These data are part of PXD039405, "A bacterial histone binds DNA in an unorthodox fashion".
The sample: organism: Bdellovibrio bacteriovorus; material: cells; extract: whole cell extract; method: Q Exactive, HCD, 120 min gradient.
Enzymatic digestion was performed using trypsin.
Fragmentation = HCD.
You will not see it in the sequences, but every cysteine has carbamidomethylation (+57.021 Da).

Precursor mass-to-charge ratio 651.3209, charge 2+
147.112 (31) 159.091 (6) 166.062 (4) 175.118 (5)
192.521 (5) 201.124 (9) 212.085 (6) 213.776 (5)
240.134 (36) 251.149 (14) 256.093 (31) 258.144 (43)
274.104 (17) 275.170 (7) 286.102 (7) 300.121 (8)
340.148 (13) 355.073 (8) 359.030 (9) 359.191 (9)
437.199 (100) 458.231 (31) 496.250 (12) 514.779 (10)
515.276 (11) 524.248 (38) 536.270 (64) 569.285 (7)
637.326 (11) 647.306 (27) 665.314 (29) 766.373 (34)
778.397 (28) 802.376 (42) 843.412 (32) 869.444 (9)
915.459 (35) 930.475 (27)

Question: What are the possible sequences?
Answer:
1) ASDIHIEPYEK - 0.99

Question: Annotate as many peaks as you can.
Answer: y1 = 147.112 | internal-IH = 251.149 | b3-H2O = 256.093 | y2-H2O = 258.144 | b3 = 274.104 | y7++ = 458.231 | a5 = 496.250 | y8++ = 514.779 | y8++ iso1 = 515.276 | b5 = 524.248 | y4 = 536.270 | b6 = 637.326 | y5-H2O = 647.306 | y5 = 665.314 | b7 = 766.373 | y6 = 778.397 | y7 = 915.459

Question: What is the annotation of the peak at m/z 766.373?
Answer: What appears at m/z 766.373 is b7, namely the first 7 residues (ASDIHIE), charge 1+.

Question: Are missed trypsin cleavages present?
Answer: None were missed.